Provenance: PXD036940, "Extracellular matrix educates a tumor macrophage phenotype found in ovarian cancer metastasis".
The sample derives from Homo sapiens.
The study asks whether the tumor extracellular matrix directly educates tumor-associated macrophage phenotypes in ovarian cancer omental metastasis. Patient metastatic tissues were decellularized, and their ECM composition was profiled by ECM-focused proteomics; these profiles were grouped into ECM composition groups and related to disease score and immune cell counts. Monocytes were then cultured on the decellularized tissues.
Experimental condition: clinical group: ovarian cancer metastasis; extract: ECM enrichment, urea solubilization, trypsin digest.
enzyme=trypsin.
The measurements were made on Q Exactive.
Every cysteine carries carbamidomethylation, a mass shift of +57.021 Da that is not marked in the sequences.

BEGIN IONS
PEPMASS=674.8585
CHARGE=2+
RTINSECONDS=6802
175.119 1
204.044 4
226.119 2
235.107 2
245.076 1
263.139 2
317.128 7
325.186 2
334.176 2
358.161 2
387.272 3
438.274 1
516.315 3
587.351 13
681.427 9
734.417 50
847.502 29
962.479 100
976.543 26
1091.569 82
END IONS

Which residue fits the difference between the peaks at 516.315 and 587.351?
Between the peaks lies a gap of 71.036, matching alanine (A), for which the residue mass is 71.037.

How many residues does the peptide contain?
Its length is 12 residues.

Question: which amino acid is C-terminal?
Arginine, i.e. R.

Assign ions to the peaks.
175.119 = y1 +R, 387.272 = y3 +IV, 516.315 = y4 +E, 587.351 = y5 +A, 734.417 = y6 +F, 847.502 = y7 +L, 976.543 = y8 +E, 1091.569 = y9 +D, 245.076 = int(DE), 358.161 = int(DEL)

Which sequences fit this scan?
ASVDELFAEIVR, 99%

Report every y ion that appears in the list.
y1, y3, y4, y5, y6, y7, y8 and y9.

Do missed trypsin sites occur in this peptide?
None.

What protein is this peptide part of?
Ras-related protein Rap-2b (RAP2B, P61225), residues 151 to 162.

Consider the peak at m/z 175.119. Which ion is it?
Ion y1 is the peak at m/z 175.119: the last residue (R), charge 1+.